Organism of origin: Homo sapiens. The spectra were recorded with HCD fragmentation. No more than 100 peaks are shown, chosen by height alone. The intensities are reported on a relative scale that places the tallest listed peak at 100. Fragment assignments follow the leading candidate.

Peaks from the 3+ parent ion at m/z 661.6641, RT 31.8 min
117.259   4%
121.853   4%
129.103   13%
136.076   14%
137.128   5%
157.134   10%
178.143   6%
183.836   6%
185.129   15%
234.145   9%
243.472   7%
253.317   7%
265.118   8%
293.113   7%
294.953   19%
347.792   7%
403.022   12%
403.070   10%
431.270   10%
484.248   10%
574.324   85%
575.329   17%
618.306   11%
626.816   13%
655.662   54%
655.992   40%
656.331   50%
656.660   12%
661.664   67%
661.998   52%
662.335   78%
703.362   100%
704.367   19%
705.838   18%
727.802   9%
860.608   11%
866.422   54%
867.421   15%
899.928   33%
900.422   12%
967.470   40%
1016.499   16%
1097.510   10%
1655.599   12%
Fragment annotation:
703.362,y7
574.324,y6
662.335,parent+++ 2nd isotope
661.664,parent+++
655.662,parent-H2O+++
866.422,y8
661.998,parent+++ isotope
656.331,parent-H2O+++ 2nd isotope
967.470,y9
655.992,parent-H2O+++ isotope
899.928,y16++
704.367,y7 isotope
575.329,y6 isotope
1016.499,b9
185.129,b2
867.421,y8 isotope
136.076,imm Y
129.103,y1-H2O
900.422,y16++ isotope
656.660,parent-H2O+++ 3rd isotope
157.134,a2
484.248,y9++
234.145,y2
265.118,TY internal
293.113,YE internal
Sequence: LAKEQGPYETYEGSPVSK, 0.90
Modifications: none; Chemical formula: C88H135N21O31; Precursor mass error: +3.6 ppm; Matched intensity: 82%; From protein: Ribonucleoside-diphosphate reductase large subunit (RRM1, P23921); Residues: 546-563; Observed mass: 1981.970 Da; Residues the ladder does not order: L1-A2, K3-E9, G13-V16, S17-K18